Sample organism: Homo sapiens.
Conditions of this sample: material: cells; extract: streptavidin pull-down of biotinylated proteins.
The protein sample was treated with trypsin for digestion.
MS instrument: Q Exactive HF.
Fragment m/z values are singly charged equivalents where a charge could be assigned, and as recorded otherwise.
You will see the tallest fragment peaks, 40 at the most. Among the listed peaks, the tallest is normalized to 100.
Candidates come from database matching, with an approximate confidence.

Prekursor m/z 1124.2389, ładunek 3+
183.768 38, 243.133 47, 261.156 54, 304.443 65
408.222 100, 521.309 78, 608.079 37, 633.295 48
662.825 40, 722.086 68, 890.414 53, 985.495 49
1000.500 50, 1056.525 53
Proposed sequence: FLFLVSTFDWKNNPLFVNLNNELTVEEQ
Certainty: 60%
Observed mass: 3369.695 Da
Identified fragments: 261.156 = b(2); 408.222 = b(3); 521.309 = b(4); 985.495 = b(16)^2